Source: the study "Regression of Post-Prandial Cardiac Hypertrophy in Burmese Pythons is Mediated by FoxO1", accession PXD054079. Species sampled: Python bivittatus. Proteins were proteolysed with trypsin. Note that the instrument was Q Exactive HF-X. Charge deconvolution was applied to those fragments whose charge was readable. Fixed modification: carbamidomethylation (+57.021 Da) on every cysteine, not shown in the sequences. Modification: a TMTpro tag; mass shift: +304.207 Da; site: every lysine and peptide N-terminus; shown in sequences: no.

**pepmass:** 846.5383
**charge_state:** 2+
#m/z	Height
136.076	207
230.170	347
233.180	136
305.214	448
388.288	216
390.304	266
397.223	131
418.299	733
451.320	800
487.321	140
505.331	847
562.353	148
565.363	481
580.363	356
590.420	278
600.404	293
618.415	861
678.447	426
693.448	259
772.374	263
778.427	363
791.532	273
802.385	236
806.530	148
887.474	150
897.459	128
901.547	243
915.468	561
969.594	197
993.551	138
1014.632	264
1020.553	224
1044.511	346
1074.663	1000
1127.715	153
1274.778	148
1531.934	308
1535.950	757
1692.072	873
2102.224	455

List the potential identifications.
* LSLPWLLNK (0.99)

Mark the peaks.
305.214: whole tag | 390.304: a1+ | 397.223: internal LPW | 418.299: b1+ | 451.320: y1+ | 487.321: b2-H2O+ | 505.331: b2+ | 565.363: y2+ | 590.420: a3+ | 600.404: b3-H2O+ | 618.415: b3+ | 678.447: y3+ | 791.532: y4+ | 901.547: b5+ | 1014.632: b6+ | 1074.663: y6+ | 1127.715: b7+ | 1274.778: y8+ | 1692.072: parent+

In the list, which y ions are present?
y1, y2, y3, y4, y6 and y8.

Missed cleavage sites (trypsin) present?
No.

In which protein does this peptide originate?
Plexin-A1-like (LOC103064939, A0A9F5IQN6), residues 378 to 386; it is shared, with other genes numbering 1.